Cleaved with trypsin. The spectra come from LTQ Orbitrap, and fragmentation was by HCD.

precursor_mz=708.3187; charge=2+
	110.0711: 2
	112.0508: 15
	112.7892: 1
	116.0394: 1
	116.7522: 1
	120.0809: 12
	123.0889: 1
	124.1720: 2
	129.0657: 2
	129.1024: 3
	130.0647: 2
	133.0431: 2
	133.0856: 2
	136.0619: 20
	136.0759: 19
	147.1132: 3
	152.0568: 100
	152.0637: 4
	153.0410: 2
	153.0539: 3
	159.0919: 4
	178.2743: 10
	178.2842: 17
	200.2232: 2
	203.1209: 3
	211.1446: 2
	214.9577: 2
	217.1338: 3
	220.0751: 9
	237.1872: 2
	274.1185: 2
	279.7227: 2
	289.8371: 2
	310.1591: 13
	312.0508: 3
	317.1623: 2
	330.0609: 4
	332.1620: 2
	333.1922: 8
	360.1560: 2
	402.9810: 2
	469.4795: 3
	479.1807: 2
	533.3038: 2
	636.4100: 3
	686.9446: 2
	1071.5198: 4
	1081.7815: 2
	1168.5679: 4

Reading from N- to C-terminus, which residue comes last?
Lysine, i.e. K.

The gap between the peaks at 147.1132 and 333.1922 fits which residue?
The separation is 186.0790, consistent with tryptophan (W) at residue mass 186.0793.

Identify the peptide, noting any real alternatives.
C(cam)SPFDEFSLWK 99%

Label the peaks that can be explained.
120.0809 [immonium F]; 129.1024 [y1-H2O]; 133.0431 [a1]; 147.1132 [y1]; 159.0919 [immonium W]; 220.0751 [a2]; 333.1922 [y2]; 533.3038 [y4]; 1071.5198 [y8]; 1168.5679 [y9]